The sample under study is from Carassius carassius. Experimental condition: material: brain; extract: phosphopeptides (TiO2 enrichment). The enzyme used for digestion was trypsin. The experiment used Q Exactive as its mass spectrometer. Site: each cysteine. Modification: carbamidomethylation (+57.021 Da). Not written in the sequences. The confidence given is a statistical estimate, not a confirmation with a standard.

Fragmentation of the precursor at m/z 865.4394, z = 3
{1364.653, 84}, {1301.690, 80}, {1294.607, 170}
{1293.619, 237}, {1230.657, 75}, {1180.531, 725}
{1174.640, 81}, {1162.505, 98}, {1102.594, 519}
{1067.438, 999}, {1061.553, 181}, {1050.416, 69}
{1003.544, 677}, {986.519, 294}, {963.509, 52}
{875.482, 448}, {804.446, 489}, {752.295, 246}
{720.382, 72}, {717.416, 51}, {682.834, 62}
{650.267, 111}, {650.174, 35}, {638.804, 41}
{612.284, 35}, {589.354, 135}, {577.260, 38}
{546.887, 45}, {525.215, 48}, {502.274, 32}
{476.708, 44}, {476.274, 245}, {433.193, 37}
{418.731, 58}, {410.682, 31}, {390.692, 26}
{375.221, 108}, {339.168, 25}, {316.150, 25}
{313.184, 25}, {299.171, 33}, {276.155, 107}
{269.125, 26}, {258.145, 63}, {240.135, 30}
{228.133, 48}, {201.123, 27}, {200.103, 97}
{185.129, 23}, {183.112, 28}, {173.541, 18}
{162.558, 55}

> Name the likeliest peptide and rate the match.
NNHQEEISDLLAQVQASQITVEK [high, 99%]

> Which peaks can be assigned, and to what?
b9 (1067.44); b10 (1180.53); y9 (1003.54); y10 (1102.59); y7 (804.45); y8 (875.48); y18^2 (986.52); b6 (752.30); y4 (476.27); b11 (1293.62); y5 (589.35); y3 (375.22); y2 (276.16); b10-18 (1162.51); int AQ (200.10); b12 (1364.65); y12 (1301.69); y11 (1230.66); b9-17 (1050.42); y2-18 (258.15); b12^2 (682.83); y6 (717.42); b9-18^2 (525.22); int QV (228.13); b8^2 (476.71); b11-17^2 (638.80); b7^2 (433.19); int AQV (299.17); y9^2 (502.27); int IS-18 (183.11); int IS (201.12); int LAQ (313.18); int ISD (316.15); int LA (185.13)

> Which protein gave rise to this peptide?
Neurofilament medium polypeptide (LOC113038718, A0A6P6J0H0, Carassius auratus), residues 219 to 241 (not unique: other genes encoding it, 1).

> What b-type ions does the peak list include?
b6, b7, b8, b9, b10, b11 and b12.

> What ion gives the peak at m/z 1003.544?
m/z 1003.544 represents y9, namely the last 9 residues (QASQITVEK), charge 1+.